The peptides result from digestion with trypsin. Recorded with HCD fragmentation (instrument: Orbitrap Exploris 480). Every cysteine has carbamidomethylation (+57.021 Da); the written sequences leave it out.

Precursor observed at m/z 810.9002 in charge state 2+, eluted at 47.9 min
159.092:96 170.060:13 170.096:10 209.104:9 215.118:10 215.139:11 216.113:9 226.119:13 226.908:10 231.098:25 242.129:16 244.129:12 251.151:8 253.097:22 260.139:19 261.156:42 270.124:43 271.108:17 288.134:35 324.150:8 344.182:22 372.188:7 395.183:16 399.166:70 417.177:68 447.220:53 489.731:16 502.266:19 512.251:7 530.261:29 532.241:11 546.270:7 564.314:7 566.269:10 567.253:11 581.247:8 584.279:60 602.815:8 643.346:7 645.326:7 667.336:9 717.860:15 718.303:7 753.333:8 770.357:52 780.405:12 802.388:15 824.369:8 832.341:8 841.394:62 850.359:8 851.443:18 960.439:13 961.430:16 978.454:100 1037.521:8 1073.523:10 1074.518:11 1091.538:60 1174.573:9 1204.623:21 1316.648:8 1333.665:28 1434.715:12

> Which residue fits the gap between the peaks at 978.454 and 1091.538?
Difference 113.084, in line with leucine or isoleucine (L/I) (residue mass 113.084).

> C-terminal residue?
K (lysine).

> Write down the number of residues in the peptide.
13 residues long.

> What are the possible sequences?
- WTEIIHAWHGENK | confident, 99%

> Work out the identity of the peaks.
978.454 = y8, 159.092 = imm. W, 399.166 = b3-H2O, 417.177 = b3, 841.394 = y7, 1091.538 = y9, 584.279 = y5, 447.220 = y4, 770.357 = y6, 270.124 = b2-H2O, 261.156 = y2, 288.134 = b2, 530.261 = b4, 1333.665 = y11, 231.098 = int(TE), 344.182 = int(TEI), 1204.623 = y10, 502.266 = a4, 260.139 = a2, 851.443 = b7, 961.430 = y8-NH3, 489.731 = y8²⁺, 395.183 = int(HAW), 717.860 = y12²⁺, 802.388 = parent-NH3²⁺, 960.439 = y8-H2O, 1434.715 = y12, 780.405 = b6, 244.129 = y2-NH3, 1074.518 = y9-NH3, 532.241 = int(HAWH), 567.253 = y5-NH3, 566.269 = y5-H2O, 1073.523 = y9-H2O, 667.336 = y11²⁺, 209.104 = int(HA), 1174.573 = b9, 824.369 = y7-NH3, 1037.521 = b8, 753.333 = y6-NH3, 251.151 = int(IH), 1316.648 = y11-NH3, 602.815 = y10²⁺, 546.270 = y9²⁺, 372.188 = y3-H2O, 512.251 = b4-H2O, 643.346 = b5

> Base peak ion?
It is y8 at m/z 978.454: the last 8 residues (HAWHGENK), charge 1+.

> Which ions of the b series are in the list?
b2, b3, b4, b5, b6, b7, b8 and b9.

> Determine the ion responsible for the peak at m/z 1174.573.
The ion observed at m/z 1174.573 is b9. It represents the first 9 residues (WTEIIHAWH), charge 1+.

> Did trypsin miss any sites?
None.